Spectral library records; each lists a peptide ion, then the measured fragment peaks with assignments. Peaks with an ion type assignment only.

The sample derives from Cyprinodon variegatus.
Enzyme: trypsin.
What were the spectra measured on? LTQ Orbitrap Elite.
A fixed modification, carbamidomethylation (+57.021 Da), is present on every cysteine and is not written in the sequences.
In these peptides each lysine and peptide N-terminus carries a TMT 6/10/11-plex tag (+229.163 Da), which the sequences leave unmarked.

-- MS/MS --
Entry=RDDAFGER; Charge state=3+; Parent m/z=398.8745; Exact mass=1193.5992
m/z (Th)	norm. int.	Annotation
102.0551	93	imm(E)
112.0871	78	imm(R-NH3)
120.0809	535	imm(F)
158.0925	152	y1-NH3
159.0765	84	int(DA-CO)
175.1192	528	y1
177.1027	39	int(FG-CO)
187.0715	97	int(DA)
193.6396	73	b1²⁺
205.0972	40	int(FG)
230.1701	107	tag ion
287.1353	63	y2-NH3
344.1564	112	y3-NH3
344.1852	87	b4²⁺
361.1831	470	y3
484.2719	138	b2-NH3
491.2244	89	y4-NH3
501.2978	292	b2
508.2516	328	y4
579.2888	329	y5
599.2983	425	b3-NH3
616.3239	999	b3
670.3358	100	b4-NH3
694.3151	84	y6
806.4352	226	a5
809.3418	82	y7
834.4285	95	b5
863.4571	39	a6
891.4507	140	b6
1194.6056	315	precursor
Confidence: 99%

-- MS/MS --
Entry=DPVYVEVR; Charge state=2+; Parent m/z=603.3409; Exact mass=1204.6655
m/z (Th)	norm. int.	Annotation
102.0555	64	imm(E)
136.0759	169	imm(Y)
158.0924	157	y1-NH3
175.1190	541	y1
230.1706	479	tag ion
257.1623	78	y2-NH3
274.1880	378	y2
345.1976	489	b1
360.1917	163	int(PVY)
386.2051	41	y3-NH3
392.1821	63	int(YVE)
442.2496	105	b2
459.2631	87	int(PVYV)
513.3228	108	a3
541.3198	274	b3
588.3010	62	int(PVYVE)
665.3616	112	y5
676.3860	105	a4
704.3825	385	b4
764.4307	47	y6
803.4497	115	b5
861.4860	999	y7
932.4944	94	b6
Confidence: 99%

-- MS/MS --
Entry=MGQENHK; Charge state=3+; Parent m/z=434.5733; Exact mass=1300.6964
m/z (Th)	norm. int.	Annotation
101.0706	56	imm(Q)
102.0549	144	imm(E)
110.0713	822	imm(H)
230.1699	984	tag ion
333.2149	83	a1
361.2109	252	b1
376.2758	999	y1
418.2326	393	b2
428.8948	95	precursor-NH3³⁺
462.7410	59	y6-NH3²⁺
513.3336	594	y2
518.2947	161	a3
546.2913	316	b3
627.3755	58	y3
647.3370	246	a4
675.3328	248	b4
761.3789	77	a5
789.3710	161	b5
Confidence: 99%